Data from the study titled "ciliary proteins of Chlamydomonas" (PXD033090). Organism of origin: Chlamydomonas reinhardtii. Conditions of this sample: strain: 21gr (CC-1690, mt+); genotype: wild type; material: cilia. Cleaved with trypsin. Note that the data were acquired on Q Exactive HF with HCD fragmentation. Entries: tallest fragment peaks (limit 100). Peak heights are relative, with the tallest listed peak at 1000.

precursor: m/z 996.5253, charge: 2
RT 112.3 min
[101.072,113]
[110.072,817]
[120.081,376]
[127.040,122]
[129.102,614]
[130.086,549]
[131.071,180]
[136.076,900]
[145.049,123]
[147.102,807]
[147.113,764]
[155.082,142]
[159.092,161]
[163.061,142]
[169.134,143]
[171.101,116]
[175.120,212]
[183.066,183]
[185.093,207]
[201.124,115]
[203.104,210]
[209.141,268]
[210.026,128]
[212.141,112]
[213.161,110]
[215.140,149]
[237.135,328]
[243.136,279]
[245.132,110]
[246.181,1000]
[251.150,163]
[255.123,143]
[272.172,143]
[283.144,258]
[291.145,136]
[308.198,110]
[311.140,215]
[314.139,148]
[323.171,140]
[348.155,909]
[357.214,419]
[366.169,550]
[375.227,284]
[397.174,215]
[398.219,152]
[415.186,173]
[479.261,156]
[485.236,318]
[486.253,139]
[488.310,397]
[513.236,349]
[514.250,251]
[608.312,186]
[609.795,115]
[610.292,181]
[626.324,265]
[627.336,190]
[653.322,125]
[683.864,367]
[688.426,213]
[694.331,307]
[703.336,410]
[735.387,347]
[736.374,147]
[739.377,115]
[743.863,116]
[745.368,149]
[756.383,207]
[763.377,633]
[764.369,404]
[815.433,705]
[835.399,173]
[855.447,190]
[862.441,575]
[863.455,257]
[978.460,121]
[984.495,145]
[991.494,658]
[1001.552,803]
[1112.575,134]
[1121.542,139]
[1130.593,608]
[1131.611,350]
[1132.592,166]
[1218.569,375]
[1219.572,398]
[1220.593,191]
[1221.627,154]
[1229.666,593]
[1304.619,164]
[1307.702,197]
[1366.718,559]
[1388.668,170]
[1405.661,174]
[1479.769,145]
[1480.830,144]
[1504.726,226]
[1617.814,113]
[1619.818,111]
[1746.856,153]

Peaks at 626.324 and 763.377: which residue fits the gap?
The two peaks differ by 137.053; this matches histidine (H), residue mass 137.059.

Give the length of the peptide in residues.
17 residues in total.

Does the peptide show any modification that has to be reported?
No.

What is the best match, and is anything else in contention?
TTYFLHVEPTDTVLEVK (0.99)

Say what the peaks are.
{"246.181": "y2+", "348.155": "b3-H2O+", "136.076": "imm. Y", "110.072": "imm. H", "1001.552": "y9+", "147.113": "y1+", "991.494": "b8+", "763.377": "b6+", "129.102": "y1-H2O+", "1130.593": "y10+", "1229.666": "y11+", "862.441": "b7+", "1366.718": "y12+", "366.169": "b3+", "130.086": "y1-NH3+", "357.214": "y3-H2O+", "703.336": "b12++", "488.310": "y4+", "120.081": "imm. F", "683.864": "y12++", "513.236": "b4+", "735.387": "a6+", "237.135": "HV internal", "485.236": "a4+", "694.331": "b12-H2O++", "375.227": "y3+", "243.136": "LE internal", "209.141": "HV-CO internal", "626.324": "b5+", "283.144": "YF-CO internal", "514.250": "PTDTV internal", "1504.726": "b13+", "311.140": "YF internal", "688.426": "y6+", "203.104": "b2+", "185.093": "b2-H2O+", "627.336": "PTDTVL internal", "608.312": "b5-H2O+", "1405.661": "b12+", "415.186": "PTDT internal", "1304.619": "b11+", "251.150": "LH internal", "479.261": "LHVE internal", "1746.856": "b15+", "398.219": "FLH internal", "745.368": "b6-H2O+", "215.140": "LE-CO internal", "1112.575": "y10-H2O+", "743.863": "b13-H2O++", "201.124": "TV internal", "1617.814": "b14+", "213.161": "VL internal"}